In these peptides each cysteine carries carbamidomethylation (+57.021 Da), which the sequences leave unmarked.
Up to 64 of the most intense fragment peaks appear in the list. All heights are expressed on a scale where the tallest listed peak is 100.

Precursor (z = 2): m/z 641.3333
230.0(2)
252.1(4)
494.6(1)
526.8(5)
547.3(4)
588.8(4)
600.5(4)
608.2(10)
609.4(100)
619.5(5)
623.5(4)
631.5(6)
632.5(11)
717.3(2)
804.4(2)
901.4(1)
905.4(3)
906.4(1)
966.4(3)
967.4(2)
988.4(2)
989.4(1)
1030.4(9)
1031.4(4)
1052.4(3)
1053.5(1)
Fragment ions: y2 252.1 | y4 547.3 | y7 804.4 | y8 905.4 | y9 1052.4 | y9++ 526.8 | b2 230.0 | b8 901.4 | b9 1030.4 | a6 608.2 | precursor-H2O++ 632.5 | y8 M+1 906.4 | b9 M+1 1031.4 | y9 M+1 1053.5
ID: TQM[Oxidation]TSAVR[Label:13C(6)15N(4)]EPK[Label:13C(6)15N(2)] (99%)
Matched intensity: 30%
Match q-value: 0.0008
Protein: DNA-dependent protein kinase catalytic subunit (PRKDC, P78527)
Measured neutral mass: 1280.652 Da
Order taken from the database: T1-Q2, S5-V7, P10-K11

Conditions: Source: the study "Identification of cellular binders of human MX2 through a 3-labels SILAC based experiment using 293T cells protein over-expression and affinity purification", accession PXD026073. Organism(s): Homo sapiens. Sample details: strain: 293T; material: cell lysate; extract: streptavidin affinity purification. Protease: trypsin. Measurements were performed with LTQ Orbitrap Velos as the instrument. Fragments were measured at unit resolution, so match them within 0.5 m/z.